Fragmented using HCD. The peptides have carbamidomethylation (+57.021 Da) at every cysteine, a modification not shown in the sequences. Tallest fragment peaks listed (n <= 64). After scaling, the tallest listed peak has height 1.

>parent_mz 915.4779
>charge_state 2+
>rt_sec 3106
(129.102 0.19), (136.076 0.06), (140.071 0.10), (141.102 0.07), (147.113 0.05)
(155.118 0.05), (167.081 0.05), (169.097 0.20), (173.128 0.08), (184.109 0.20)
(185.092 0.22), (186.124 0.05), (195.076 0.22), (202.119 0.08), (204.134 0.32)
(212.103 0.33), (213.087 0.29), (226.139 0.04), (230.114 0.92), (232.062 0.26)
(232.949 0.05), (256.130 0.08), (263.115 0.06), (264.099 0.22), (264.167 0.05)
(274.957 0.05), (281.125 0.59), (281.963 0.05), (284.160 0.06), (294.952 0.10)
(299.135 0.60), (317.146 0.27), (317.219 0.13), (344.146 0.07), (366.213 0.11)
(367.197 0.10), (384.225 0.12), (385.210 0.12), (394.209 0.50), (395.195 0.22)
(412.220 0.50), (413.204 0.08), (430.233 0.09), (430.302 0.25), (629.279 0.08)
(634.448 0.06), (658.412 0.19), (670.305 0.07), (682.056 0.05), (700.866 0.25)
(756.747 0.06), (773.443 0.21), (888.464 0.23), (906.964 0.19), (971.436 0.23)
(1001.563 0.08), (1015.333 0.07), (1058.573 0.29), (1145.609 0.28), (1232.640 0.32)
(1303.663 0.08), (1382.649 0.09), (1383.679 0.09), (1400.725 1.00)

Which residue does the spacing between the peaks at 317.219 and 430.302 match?
The interval measures 113.083 and matches leucine or isoleucine (L/I), residue mass 113.084.

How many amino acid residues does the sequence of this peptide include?
18 amino acid residues.

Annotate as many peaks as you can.
| m/z | ion |
|---|---|
| 129.102 | y1-H2O |
| 141.102 | internal PA-CO |
| 147.113 | y1 |
| 169.097 | internal PA |
| 186.124 | y2-H2O |
| 202.119 | a2 |
| 204.134 | y2 |
| 212.103 | b2-H2O |
| 213.087 | b2-NH3 |
| 230.114 | b2 |
| 256.130 | internal PAS |
| 299.135 | b3-H2O |
| 317.146 | b3 |
| 317.219 | y3 |
| 344.146 | internal LDD |
| 412.220 | b4-H2O |
| 413.204 | b4-NH3 |
| 430.233 | b4 |
| 430.302 | y4 |
| 658.412 | y6 |
| 700.866 | y14++ |
| 773.443 | y7 |
| 888.464 | y8 |
| 906.964 | parent-NH3++ |
| 1058.573 | y10 |
| 1145.609 | y11 |
| 1232.640 | y12 |
| 1303.663 | y13 |
| 1382.649 | b14-H2O |
| 1400.725 | y14 |

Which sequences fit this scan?
QTSLPASSGLDDLDLLGK
Reliability: firm

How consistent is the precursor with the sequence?
Theoretical m/z = 915.4782, thus error = -0.3 ppm.